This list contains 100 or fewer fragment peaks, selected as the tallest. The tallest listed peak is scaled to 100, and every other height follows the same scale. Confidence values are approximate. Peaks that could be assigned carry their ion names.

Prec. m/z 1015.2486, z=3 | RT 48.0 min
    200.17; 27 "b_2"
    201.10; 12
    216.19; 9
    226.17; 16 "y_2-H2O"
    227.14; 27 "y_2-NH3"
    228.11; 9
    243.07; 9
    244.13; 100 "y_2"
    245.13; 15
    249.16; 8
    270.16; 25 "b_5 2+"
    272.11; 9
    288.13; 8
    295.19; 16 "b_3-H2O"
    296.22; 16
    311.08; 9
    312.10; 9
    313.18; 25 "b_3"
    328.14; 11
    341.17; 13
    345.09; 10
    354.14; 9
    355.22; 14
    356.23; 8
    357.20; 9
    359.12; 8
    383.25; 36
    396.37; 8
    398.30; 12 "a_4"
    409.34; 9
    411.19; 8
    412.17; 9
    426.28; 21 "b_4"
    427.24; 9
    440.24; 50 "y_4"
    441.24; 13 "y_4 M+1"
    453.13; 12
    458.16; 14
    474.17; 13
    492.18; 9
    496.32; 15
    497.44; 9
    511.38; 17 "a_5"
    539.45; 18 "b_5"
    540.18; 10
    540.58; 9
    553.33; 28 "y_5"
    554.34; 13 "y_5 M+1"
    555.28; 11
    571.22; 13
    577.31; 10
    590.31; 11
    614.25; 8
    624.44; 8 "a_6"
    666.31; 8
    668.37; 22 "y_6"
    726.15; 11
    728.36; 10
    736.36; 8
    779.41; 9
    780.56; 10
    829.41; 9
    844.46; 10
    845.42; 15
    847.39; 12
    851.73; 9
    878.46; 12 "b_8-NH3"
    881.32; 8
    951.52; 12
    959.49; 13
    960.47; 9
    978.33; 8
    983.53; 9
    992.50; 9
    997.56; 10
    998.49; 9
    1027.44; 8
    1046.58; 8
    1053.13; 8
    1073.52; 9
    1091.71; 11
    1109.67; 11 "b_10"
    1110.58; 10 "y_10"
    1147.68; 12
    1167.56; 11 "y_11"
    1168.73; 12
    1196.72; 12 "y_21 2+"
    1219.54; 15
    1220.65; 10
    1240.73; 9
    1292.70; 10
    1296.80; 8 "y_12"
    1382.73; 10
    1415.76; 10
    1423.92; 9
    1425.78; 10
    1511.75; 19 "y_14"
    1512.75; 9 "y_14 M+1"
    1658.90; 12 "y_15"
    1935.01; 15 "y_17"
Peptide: AKLIILENTIYLFSKEGSIEIDIPVPK
Conf.: 98%
Error: -0.6 ppm | Explained intensity: 42% | Bonds covered: 15 of 26 | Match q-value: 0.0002 | Neutral mass: 3042.724 Da | Order not fixed by the main ion series: A1-K2, E7-I10, Y11-L12, S14-K15, S18-I21, P24-V25, P26-K27

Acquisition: The origin of the sample is Homo sapiens. Streptavidin-agarose affinity purification of biotinylated proteins from one 15 cm dish; on-bead tryptic digestion; LC-MS/MS on LTQ Orbitrap with 45 or 60 min gradients; MaxQuant analysis. Sample conditions: strain: HEK293A; material: cells; genotype: co-transfected NTD-RRP1B and CTD-PP1g split TurboID; treatment: biotin labeling; time: 4 h biotin labeling; extract: streptavidin affinity purification, on-bead digestion. The protease here was trypsin. The spectra come from LTQ Orbitrap, and fragmentation was by HCD. Low-resolution MS/MS; allow 0.5 m/z on fragment masses.